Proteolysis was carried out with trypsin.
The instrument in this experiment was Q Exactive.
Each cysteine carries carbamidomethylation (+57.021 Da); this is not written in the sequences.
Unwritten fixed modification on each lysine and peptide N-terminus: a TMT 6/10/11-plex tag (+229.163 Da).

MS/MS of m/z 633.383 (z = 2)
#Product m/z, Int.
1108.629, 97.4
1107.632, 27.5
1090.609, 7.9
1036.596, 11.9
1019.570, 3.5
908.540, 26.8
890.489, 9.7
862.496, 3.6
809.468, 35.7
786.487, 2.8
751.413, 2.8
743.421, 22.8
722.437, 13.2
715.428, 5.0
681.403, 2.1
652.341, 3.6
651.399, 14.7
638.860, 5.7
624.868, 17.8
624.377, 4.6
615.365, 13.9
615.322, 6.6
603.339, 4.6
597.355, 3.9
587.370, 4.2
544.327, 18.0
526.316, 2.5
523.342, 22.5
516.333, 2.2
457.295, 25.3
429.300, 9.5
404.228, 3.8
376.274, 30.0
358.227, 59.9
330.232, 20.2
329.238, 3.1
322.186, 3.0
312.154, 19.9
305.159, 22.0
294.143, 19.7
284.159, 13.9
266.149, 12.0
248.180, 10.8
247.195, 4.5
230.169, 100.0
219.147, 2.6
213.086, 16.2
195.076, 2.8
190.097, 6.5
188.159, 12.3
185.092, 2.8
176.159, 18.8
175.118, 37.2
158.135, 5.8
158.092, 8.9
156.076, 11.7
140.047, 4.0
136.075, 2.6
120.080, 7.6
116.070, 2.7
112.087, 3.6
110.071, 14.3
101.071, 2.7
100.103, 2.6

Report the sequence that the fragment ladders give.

The precursor at m/z 633.383, charge 2+, has a neutral mass of 1264.751 Da.

y series, C-terminal end first, starting from the mass of water plus a proton (19.018):
y1 376.274: +357.256 = K(+229.16)
y2 523.342: +147.068 = F
y3 651.399: +128.057 = Q
y4 722.437: +71.038 = A
y5 809.468: +87.031 = S
y6 908.540: +99.072 = V
The gap from the last y ion to the whole peptide (MH+) is 357.22, which corresponds to Q with the terminal +229.16

Start at 1.007 (a proton) and follow the b series from the N-terminus:
b1 358.227: +357.220 = Q with the terminal +229.16
b2 457.295: +99.068 = V
b3 544.327: +87.032 = S
b4 615.365: +71.038 = A
b5 743.421: +128.056 = Q
b6 890.489: +147.068 = F
Remainder from the last b ion to MH+ minus water: 357.26 = K(+229.16)

Result: QVSAQFK, 1264.755 Da (calculated).

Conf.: 0.99
Assigned peaks: 376.274: y1, 523.342: y2, 651.399: y3, 722.437: y4, 809.468: y5, 908.540: y6, 358.227: b1, 457.295: b2, 544.327: b3, 615.365: b4, 743.421: b5, 890.489: b6, 526.316: b3-H2O, 597.355: b4-H2O, 330.232: a1, 429.300: a2, 516.333: a3, 587.370: a4, 715.428: a5, 862.496: a6, 624.377: precursor-H2O(2+), 624.868: precursor-NH3(2+), 101.071: immonium Q, 120.080: immonium F, 230.169: cleaved tag